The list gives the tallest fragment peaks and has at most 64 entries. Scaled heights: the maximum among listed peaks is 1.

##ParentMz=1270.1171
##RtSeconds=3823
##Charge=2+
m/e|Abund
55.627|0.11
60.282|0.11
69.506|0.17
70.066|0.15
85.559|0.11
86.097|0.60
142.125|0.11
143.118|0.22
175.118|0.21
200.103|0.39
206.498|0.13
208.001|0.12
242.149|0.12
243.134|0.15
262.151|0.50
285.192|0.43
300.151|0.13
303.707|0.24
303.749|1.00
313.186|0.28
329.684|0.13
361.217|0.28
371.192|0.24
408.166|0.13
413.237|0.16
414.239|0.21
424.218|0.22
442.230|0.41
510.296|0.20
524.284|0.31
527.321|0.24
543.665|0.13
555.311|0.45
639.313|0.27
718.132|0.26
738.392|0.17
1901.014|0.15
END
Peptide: AAGIELIETEQEM[+15.9949]LEQVDYVSR
Probability: 0.90
PTMs: oxidation on M13 | Mass error: +1.5 ppm | Cleavages seen: 10 of 21 | Species: Fructobacillus tropaeoli | Measured neutral mass: 2538.220 Da
Explained peaks: 175.118 -> y1, 262.151 -> y2, 361.217 -> y3, 524.284 -> y4, 639.313 -> y5, 738.392 -> y6, 200.103 -> b3, 313.186 -> b4, 442.230 -> b5, 555.311 -> b6, 424.218 -> b5-H2O, 285.192 -> a4, 527.321 -> a6, 242.149 -> internal AGI, 243.134 -> internal IE, 371.192 -> internal LEQ, 413.237 -> internal GIEL, 86.097 -> Imm-L/I

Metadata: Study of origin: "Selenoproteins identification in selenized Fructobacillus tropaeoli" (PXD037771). The specimen is from Fructobacillus tropaeoli. Conditions of this sample: strain: CRL 2034; material: cell-free extract; medium: MRSf; time: 24 h growth; extract: size-exclusion chromatography selenium peak fraction, trypsin digest. The proteins underwent trypsin digestion. MS2 spectra: HCD, acquired on Q Exactive HF.